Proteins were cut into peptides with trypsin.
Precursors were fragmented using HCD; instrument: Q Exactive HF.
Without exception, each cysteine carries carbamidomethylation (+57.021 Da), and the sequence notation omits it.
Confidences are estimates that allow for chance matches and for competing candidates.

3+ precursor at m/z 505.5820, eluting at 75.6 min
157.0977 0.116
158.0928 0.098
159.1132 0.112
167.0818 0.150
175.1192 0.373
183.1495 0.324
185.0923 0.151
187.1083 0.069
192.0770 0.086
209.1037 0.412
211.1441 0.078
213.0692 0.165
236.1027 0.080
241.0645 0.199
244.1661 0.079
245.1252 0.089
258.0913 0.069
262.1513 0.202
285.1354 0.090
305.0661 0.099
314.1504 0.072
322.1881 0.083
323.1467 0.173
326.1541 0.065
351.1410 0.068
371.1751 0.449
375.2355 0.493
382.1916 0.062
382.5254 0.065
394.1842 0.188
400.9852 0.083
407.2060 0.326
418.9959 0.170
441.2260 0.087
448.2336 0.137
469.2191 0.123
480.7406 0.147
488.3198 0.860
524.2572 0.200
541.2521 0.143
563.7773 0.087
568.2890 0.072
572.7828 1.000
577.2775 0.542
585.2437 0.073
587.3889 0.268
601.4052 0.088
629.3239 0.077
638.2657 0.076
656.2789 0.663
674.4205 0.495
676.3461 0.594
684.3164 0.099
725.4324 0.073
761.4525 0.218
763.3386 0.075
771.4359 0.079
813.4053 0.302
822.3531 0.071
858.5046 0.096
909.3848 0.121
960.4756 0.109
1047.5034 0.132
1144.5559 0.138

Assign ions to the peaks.
175.1192  y1+ +R
448.2336  y3+ +LC
577.2775  y4+ +E
676.3461  y5+ +V
813.4053  y6+ +H
407.2060  y6++
960.4756  y7+ +F
480.7406  y7++
1047.5034  y8+ +S
524.2572  y8++
1144.5559  y9+ +P
572.7828  y9++
382.1916  y9+++
629.3239  y10++ +I
258.0913  b2+ +CP
371.1751  b3+ +I
158.0928  y1-NH3+
563.7773  y9-H2O++
684.3164  b6-H2O+
469.2191  internal PSFH
568.2890  internal PSFHV
382.5254  y9+++ iso1

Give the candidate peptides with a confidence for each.
#1 CPIPSFHVELCR - 0.99
Probable second peptide in the scan: AHNAFDPSSVLLSR (3+, m/z 505.27): b2+ 209.1037, y2+ 262.1513, b3+ 323.1467, y3+ 375.2355, b4+ 394.1842, y4+ 488.3198, b5+ 541.2521, y5+ 587.3889, b6+ 656.2789, y6+ 674.4205, y7+ 761.4525, y8+ 858.5046